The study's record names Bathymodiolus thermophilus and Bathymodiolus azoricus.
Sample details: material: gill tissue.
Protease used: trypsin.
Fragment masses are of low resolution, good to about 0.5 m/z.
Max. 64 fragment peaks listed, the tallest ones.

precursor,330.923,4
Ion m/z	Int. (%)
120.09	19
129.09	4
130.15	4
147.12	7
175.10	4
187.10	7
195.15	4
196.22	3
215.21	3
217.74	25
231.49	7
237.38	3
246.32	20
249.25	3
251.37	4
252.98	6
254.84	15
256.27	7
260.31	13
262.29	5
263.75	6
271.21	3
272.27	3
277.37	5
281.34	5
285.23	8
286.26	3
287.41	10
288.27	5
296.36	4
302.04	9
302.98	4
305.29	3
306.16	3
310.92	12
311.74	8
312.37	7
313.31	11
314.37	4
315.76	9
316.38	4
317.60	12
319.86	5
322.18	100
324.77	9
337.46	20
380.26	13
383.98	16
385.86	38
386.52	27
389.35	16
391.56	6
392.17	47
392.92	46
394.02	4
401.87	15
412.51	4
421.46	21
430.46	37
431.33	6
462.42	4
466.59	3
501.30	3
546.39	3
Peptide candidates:
- FKDAGEFHTLR: high, 99%
Share of listed intensity explained: 27%
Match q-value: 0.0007
Order not fixed by the main ion series: K2-A4, F7-H8, T9-L10
Matched peaks: [(175.10, "y1"), (389.35, "y3"), (337.46, "y5 2+"), (401.87, "y6 2+"), (430.46, "y7 2+"), (287.41, "y7 3+"), (392.17, "y10 3+"), (260.31, "b5 2+"), (324.77, "b6 2+"), (315.76, "b6-H2O 2+"), (120.09, "F immonium")]